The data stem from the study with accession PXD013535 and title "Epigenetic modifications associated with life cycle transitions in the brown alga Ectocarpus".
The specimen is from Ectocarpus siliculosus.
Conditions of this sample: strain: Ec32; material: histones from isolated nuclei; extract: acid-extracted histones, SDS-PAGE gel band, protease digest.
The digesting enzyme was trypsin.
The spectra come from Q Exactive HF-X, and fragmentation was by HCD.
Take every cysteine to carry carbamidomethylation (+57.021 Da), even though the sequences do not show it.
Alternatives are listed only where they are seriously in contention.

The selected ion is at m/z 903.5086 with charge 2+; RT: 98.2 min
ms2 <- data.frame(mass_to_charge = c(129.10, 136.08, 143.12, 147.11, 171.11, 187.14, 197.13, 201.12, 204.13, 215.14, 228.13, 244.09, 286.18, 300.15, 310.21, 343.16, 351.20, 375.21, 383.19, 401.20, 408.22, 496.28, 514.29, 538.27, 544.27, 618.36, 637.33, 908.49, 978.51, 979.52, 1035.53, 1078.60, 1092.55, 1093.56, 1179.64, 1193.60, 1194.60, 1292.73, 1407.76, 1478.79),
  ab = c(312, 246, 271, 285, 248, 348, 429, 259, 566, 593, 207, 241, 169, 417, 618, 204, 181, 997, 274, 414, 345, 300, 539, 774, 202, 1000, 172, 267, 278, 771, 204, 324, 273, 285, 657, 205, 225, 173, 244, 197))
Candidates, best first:
#1 ITLADITVASALVYPMK (0.99)
Chemical formula: C83H140N18O24S | Precursor mass error: +1.0 ppm | Cleavages seen: 12 of 16 | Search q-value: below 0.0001 | From protein: Eukaryotic elongation factor-1 B gamma (EEF1Bgamma, D7G6C4) | Species: Ectocarpus siliculosus | Order not fixed by the main ion series: I1-T2, S10-L12, P15-M16
Fragment annotation: y3 = 375.21 | y4 = 538.27 | y9 = 979.52 | y11 = 1179.64 | b3-H2O = 310.21 | b2 = 215.14 | b5 = 514.29 | b2-H2O = 197.13 | int LAD = 300.15 | int TLAD = 401.20 | a2 = 187.14 | y10 = 1078.60 | y1-H2O = 129.10 | b5-H2O = 496.28 | y1 = 147.11 | int VA-CO = 143.12 | y8 = 908.49 | int TV = 201.12 | int VA = 171.11 | immonium Y = 136.08 | y13 = 1407.76 | y14 = 1478.79 | y12 = 1292.73 | y5 = 637.33 | int TLA = 286.18